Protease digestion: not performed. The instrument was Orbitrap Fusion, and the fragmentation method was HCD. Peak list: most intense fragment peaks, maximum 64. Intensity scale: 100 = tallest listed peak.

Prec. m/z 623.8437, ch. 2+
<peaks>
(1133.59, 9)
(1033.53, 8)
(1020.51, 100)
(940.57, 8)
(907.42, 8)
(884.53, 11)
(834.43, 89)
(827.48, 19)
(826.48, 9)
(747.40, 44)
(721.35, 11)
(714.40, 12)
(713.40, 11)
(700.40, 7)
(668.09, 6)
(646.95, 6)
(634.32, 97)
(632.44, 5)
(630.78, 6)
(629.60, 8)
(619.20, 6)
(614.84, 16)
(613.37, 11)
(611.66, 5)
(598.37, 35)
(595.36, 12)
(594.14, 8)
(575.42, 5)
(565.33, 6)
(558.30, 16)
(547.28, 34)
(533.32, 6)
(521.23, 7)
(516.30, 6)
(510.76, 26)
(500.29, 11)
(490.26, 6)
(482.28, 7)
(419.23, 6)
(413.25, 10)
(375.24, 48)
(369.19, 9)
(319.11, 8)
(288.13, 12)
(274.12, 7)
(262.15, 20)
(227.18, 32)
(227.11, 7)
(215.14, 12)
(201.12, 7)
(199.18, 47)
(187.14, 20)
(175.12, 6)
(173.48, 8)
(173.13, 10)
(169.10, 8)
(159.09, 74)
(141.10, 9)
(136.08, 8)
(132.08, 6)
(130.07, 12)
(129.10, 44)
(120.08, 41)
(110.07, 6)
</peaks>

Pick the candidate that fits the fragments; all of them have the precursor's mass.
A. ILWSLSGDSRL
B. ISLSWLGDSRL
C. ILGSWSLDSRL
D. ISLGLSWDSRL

A
Series b and y, matched ions: 15 for A, 7 for B, 7 for C and 5 for D.

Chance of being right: 99%
Ion assignments: immonium W (159.09); SL-CO internal (173.13); a2+ (199.18); SL internal (201.12); b2+ (227.18); WS internal (274.12); y3+ (375.24); b3+ (413.25); b4-H2O+ (482.28); y4+ (490.26); b4+ (500.29); y9++ (510.76); y5+ (547.28); b10++ (558.30); b5-H2O+ (595.36); b5+ (613.37); prec-H2O++ (614.84); y6+ (634.32); b6+ (700.40); y7+ (747.40); y8+ (834.43); y9+ (1020.51); y10+ (1133.59)